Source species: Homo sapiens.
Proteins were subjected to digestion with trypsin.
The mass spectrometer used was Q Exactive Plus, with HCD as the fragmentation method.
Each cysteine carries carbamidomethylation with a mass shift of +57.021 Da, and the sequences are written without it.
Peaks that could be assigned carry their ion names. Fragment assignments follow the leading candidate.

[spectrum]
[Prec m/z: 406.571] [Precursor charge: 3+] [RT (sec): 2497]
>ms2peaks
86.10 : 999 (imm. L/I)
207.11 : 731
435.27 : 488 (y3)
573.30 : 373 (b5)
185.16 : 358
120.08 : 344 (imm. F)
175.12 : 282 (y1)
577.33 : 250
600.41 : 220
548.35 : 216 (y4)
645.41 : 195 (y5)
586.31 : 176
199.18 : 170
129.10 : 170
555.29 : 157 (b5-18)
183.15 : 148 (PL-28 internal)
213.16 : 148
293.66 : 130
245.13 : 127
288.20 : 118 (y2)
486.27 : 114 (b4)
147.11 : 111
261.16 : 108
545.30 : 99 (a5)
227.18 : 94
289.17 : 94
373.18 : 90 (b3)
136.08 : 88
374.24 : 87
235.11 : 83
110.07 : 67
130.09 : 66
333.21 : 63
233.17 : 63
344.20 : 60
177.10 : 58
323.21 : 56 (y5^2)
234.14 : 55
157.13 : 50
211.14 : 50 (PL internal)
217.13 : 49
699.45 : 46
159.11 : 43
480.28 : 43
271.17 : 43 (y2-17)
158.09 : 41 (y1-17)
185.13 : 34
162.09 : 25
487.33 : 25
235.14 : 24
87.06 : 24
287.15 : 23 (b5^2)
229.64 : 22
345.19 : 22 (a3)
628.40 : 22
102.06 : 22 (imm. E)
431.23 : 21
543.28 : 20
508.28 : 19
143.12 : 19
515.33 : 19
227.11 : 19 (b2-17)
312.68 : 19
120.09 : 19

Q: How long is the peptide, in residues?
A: Residues: 10.

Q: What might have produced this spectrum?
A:
1. SRELSPLFLR (confidence 99%)

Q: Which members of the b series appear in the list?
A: b3, b4 and b5.

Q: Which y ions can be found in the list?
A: y1, y2, y3, y4 and y5.

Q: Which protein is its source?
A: Small subunit processome component 20 homolog (UTP20, O75691), residues 839 to 848.

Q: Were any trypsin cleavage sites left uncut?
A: Cleavage did not occur after R2; the total is 1.